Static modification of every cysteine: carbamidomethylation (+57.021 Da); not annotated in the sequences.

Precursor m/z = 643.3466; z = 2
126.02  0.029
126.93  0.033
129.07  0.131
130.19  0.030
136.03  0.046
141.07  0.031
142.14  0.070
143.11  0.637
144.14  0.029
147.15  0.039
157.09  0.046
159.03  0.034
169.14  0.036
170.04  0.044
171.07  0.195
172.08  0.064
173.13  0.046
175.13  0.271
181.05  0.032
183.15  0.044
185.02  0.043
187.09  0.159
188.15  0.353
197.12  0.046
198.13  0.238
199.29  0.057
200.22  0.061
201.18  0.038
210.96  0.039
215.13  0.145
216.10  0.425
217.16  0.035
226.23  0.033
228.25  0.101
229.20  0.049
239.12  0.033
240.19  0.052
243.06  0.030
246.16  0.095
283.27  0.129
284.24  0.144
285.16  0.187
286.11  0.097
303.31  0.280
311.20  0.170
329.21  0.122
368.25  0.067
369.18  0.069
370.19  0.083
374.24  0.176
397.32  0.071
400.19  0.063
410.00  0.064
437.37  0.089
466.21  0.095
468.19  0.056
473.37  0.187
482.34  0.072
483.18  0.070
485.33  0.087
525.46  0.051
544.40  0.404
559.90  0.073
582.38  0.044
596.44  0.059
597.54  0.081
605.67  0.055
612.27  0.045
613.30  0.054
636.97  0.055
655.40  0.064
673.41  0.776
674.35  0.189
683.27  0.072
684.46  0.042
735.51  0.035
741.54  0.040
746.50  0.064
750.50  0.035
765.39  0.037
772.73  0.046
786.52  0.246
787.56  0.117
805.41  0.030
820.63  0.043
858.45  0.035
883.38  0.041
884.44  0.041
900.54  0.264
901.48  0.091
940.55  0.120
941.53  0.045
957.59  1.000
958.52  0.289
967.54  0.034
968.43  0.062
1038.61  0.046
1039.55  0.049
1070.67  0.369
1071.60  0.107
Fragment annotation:
ion	m/z
y1 +R	175.13
y2 +A	246.16
y3 +Q	374.24
y4 +V	473.37
y5 +A	544.40
y6 +E	673.41
y7 +I	786.52
y8 +N	900.54
y9 +G	957.59
y10 +L	1070.67
b2 +NT	216.10
b3 +L	329.21
b6 +GNI	613.30
y2-H2O	228.25
y6-H2O	655.40
y9-NH3	940.55
b2-H2O	198.13
b3-H2O	311.20
b4-H2O	368.25
b4-NH3	369.18
b5-H2O	482.34
b6-NH3	596.44
a2	188.15
y6 M+1	674.35
y7 M+1	787.56
y8 M+1	901.48
y9-NH3 M+1	941.53
y9 M+1	958.52
y10 M+1	1071.60
Proposed peptide: NTLGNIEAVQAR
Est. probability: 99%
Modified residues: none | Molecular formula: C53H92N18O19 | Explained intensity: 56% | Backbone bonds with an ion: 10 of 11 | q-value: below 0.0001 | Species: Mycolicibacterium smegmatis

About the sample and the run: The sample derives from Mycolicibacterium smegmatis. Recorded for this sample: material: whole cells; medium: Middlebrook 7H9; time: mid-exponential phase (OD600 0.8); genotype: wild type. The digest was prepared with trypsin. The spectra were recorded on Orbitrap Fusion. Low-resolution MS/MS; allow 0.5 m/z on fragment masses.